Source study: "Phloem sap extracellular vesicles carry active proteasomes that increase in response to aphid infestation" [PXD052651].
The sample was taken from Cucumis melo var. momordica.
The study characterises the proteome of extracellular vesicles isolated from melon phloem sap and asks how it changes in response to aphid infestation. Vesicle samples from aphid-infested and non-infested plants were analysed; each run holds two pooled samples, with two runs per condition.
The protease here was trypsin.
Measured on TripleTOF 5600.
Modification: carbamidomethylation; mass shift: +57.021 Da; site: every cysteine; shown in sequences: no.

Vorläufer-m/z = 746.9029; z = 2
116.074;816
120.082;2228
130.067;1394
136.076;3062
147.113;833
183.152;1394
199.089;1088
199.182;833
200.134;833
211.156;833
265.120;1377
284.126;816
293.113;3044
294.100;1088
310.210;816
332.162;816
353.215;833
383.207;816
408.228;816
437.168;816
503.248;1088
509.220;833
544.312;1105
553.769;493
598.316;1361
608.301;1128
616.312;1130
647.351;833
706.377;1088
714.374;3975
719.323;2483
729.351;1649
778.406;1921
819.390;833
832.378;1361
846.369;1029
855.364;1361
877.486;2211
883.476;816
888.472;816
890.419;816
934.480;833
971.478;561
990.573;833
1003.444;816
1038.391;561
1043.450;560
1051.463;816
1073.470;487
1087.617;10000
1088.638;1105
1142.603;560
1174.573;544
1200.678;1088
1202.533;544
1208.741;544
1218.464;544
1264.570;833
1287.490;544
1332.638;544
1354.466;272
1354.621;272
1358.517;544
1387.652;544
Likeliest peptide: EYLPIVGLAEFNK
Chance of being right: 99%
Molecular formula: C71H109N15O20
Theoretical neutral mass: 1491.7973 Da
Share of listed intensity explained: 42%
Bond coverage: 8 of 12
Taxon: Cucumis melo
Order not fixed by the main ion series: E1-Y2, G7-L8, A9-E10, F11-N12
Interpreted peaks: Imm-F 120.082, Imm-Y 136.076, y1 147.113, a2 265.120, b2 293.113, y3 408.228, b4 503.248, y10 2+ 544.312, b5-H2O 598.316, y5 608.301, y7 778.406, y8 877.486, y9 990.573, y10 1087.617, y11 1200.678